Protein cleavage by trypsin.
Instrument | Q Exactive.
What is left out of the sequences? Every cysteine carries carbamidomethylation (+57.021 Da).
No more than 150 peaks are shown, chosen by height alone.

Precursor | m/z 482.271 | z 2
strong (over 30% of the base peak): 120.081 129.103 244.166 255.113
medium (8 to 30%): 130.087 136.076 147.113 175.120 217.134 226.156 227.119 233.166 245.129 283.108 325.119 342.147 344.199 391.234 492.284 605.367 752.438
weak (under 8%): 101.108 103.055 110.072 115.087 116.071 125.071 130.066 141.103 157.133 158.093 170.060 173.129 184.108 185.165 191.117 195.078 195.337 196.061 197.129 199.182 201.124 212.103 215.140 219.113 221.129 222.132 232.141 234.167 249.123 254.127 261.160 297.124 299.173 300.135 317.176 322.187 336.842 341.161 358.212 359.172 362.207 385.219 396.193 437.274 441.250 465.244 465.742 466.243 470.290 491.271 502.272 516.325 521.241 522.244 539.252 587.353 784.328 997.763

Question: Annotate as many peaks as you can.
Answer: 101.108 = imm(K); 120.081 = imm(F); 129.103 = y1-H2O; 130.087 = y1-NH3; 147.113 = y1; 184.108 = a2; 195.078 = b2-NH3; 197.129 = internal-LT-H2O; 212.103 = b2; 215.140 = internal-LT; 217.134 = internal-PF-CO; 221.129 = internal-TF-CO; 222.132 = internal-TF-CO M+1; 226.156 = y2-H2O; 233.166 = internal-FL-CO; 234.167 = internal-FL-CO M+1; 244.166 = y2; 245.129 = internal-PF; 249.123 = internal-TF; 261.160 = internal-FL; 341.161 = b3-H2O; 342.147 = b3-NH3; 344.199 = internal-FLT-H2O; 358.212 = internal-PFL; 359.172 = b3; 362.207 = internal-FLT; 391.234 = y3; 492.284 = y4; 587.353 = y5-H2O; 605.367 = y5; 752.438 = y6

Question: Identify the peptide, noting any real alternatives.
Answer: NPFLTFPK, very high

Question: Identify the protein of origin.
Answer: Histidine phosphatase family protein (HMPREF9195_00407, A0AA87NUF1, Treponema medium), residues 107 to 114.

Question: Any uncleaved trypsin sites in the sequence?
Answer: Missed sites: 0.

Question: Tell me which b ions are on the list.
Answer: b2 and b3.